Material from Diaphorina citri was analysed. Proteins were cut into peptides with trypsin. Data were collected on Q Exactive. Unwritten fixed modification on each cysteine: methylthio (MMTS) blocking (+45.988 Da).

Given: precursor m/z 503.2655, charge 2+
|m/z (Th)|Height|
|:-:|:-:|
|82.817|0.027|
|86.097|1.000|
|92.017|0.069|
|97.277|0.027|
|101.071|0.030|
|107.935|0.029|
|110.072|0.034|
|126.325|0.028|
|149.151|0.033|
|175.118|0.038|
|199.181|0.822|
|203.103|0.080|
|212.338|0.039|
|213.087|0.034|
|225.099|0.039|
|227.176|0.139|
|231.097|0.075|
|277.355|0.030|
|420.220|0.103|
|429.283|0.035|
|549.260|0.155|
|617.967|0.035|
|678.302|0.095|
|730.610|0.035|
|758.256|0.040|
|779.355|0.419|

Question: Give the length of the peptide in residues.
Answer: 9 residues long.

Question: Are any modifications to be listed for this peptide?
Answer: No modification to report.

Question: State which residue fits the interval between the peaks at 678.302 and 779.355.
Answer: Observed difference: 101.053. Matching residue: threonine (T). Residue mass: 101.048.

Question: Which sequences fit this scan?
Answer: LITEEASSR (99%)

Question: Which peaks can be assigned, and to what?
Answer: 86.097 is imm L/I; 175.118 is y1; 199.181 is a2; 203.103 is internal TE-CO; 213.087 is internal TE-H2O; 227.176 is b2; 231.097 is internal TE; 420.220 is y4; 549.260 is y5; 678.302 is y6; 779.355 is y7

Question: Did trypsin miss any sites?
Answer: None.

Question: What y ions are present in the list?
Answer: y1, y4, y5, y6 and y7.